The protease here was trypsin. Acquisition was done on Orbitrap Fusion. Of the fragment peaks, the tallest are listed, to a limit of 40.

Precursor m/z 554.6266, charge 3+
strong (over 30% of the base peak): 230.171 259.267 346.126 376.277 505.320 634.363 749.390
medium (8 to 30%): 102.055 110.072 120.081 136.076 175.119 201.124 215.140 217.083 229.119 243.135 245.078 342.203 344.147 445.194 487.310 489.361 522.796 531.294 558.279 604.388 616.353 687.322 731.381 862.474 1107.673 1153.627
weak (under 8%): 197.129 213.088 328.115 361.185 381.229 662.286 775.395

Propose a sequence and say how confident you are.
TDEVLEIIDEEK(tmt), 99%

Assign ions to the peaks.
m/z 376.277: y1+ +K(tmt)
m/z 505.320: y2+ +E
m/z 634.363: y3+ +E
m/z 749.390: y4+ +D
m/z 862.474: y5+ +I
m/z 217.083: b2+ +TD
m/z 346.126: b3+ +E
m/z 445.194: b4+ +V
m/z 558.279: b5+ +L
m/z 687.322: b6+ +E
m/z 487.310: y2-H2O+
m/z 616.353: y3-H2O+
m/z 731.381: y4-H2O+
m/z 328.115: b3-H2O+
m/z 201.124: int EV-CO
m/z 215.140: int LE-CO
m/z 229.119: int EV
m/z 243.135: int LE
m/z 245.078: int DE
m/z 342.203: int EVL
m/z 344.147: int DEV
m/z 102.055: Imm-E
m/z 230.171: intact tag

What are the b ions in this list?
b2, b3, b4, b5 and b6.